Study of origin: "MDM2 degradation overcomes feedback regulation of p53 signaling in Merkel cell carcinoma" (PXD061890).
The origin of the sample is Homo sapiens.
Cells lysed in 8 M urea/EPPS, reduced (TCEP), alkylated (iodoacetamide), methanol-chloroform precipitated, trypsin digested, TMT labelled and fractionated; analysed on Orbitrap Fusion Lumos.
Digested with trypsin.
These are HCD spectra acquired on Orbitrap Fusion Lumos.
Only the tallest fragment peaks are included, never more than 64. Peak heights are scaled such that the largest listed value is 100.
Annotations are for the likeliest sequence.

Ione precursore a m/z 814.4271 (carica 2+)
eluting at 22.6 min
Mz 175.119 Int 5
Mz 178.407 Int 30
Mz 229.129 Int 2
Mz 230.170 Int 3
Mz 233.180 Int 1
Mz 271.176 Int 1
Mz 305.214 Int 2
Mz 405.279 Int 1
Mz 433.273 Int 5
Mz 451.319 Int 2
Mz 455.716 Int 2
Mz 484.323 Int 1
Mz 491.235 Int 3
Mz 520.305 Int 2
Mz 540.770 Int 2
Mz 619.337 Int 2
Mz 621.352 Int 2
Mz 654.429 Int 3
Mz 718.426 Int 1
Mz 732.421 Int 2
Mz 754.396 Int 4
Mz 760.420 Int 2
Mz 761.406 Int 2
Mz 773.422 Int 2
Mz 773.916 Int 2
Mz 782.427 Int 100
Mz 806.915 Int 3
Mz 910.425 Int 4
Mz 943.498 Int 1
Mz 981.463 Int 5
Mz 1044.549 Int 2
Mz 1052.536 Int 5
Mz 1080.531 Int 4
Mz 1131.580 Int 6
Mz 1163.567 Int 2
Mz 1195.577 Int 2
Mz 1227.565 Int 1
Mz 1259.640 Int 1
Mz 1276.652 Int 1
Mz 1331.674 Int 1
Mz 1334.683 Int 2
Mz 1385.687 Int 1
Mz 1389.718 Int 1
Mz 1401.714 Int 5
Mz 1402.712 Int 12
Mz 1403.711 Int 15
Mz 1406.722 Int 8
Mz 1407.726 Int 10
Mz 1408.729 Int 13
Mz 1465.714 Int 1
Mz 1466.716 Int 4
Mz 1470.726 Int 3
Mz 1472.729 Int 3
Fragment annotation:
- 782.43: prec-CH4SO^2+
- 1131.58: y10-CH4SO
- 1052.54: a7
- 981.46: b6
- 433.27: b1
- 175.12: y1
- 1080.53: b7
- 910.43: b5
- 654.43: y6-CH4SO
- 1163.57: b8-CH4SO
- 1195.58: y10
- 621.35: b3
- 305.21: tag ion
- 520.31: b2
- 1044.55: y9-CH4SO
- 943.50: y8-CH4SO
- 271.18: y2-NH3
- 405.28: a1
- 1227.57: b8
- 484.32: y4-CH4SO
- 718.43: y6
- 1276.65: b9-CH4SO
What it could be:
#1 [+304.2071]-QSTC[+57.0215]EAVM[+15.9949]ILR | 90%
PTMs: a TMTpro tag on the N-terminus, carbamidomethylation on C4 and oxidation on M8
Monoisotopic mass: 1626.8394 Da
Precursor error: +0.1 ppm
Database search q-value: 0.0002
Neutral mass: 1626.840 Da
Residues whose order the peaks leave open: C4-E5